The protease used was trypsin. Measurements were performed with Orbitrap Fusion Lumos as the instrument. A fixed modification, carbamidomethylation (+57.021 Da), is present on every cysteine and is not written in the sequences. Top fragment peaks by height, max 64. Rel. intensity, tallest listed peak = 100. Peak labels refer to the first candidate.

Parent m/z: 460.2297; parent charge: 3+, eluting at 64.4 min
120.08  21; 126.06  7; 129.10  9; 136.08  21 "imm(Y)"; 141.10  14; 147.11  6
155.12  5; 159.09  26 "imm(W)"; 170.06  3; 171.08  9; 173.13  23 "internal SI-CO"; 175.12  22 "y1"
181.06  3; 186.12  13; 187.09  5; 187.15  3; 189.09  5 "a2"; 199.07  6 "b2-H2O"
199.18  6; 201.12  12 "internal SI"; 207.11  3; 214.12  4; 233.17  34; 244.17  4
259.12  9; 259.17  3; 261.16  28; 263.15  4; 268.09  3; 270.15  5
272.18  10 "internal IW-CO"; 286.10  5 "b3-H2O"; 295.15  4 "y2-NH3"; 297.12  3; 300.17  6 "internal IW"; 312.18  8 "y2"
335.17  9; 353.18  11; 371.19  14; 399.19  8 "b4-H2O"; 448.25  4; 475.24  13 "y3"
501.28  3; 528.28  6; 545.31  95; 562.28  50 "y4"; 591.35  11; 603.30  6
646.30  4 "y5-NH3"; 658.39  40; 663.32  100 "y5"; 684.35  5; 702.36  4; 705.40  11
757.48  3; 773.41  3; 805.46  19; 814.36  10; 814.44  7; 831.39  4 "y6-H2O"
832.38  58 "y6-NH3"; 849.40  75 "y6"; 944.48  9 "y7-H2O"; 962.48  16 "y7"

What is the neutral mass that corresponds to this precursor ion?
First m/z − 1.00728, then × 3: 1377.667 Da.

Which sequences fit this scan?
ESSIIWTSYHR (confidence 99%)

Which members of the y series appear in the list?
y1, y2, y3, y4, y5, y6 and y7.

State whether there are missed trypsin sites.
No missed sites.

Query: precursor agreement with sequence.
Since the calculated m/z is 460.2298, the error works out to -0.3 ppm.